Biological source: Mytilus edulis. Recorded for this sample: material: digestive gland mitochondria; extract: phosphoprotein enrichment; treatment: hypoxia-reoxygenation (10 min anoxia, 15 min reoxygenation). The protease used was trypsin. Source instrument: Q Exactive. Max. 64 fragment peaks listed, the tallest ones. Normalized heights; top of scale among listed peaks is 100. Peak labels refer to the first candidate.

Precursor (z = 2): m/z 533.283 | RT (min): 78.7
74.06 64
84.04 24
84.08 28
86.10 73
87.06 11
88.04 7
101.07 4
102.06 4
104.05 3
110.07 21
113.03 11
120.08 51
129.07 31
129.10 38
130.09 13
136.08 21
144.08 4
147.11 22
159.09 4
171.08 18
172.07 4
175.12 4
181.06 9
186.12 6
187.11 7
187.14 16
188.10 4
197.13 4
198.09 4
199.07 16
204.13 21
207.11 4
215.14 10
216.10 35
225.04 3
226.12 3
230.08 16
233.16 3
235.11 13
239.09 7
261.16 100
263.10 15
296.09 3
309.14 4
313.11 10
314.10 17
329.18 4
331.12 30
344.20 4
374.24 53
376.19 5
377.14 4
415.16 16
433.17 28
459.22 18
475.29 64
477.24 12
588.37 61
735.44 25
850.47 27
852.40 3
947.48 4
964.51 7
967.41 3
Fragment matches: 147.11 y1+ +K | 204.13 y2+ +G | 261.16 y3+ +G | 374.24 y4+ +I | 475.29 y5+ +T | 588.37 y6+ +L | 735.44 y7+ +F | 850.47 y8+ +D | 964.51 y9+ +N | 216.10 b2+ +TN | 331.12 b3+ +D | 129.10 y1-H2O+ | 130.09 y1-NH3+ | 186.12 y2-H2O+ | 187.11 y2-NH3+ | 947.48 y9-NH3+ | 198.09 b2-H2O+ | 199.07 b2-NH3+ | 313.11 b3-H2O+ | 314.10 b3-NH3+ | 74.06 a1+ | 188.10 a2+ | 187.14 internal-LT-CO | 197.13 internal-LT-H2O | 215.14 internal-LT | 230.08 internal-ND | 235.11 internal-DF-CO | 263.10 internal-DF | 329.18 internal-TIGG | 376.19 internal-DFL | 377.14 internal-NDF | 477.24 internal-DFLT | 84.08 immonium K-NH3 | 86.10 immonium L/I | 87.06 immonium N | 88.04 immonium D | 120.08 immonium F
Matches:
1) TNDFLTIGGK | near certain
Modified residues: none; Theoretical neutral mass: 1064.5502 Da; Explained intensity: 77%; Backbone bonds with an ion: 9 of 9; Taxon: Mytilus edulis; Order not shown by the fragments: none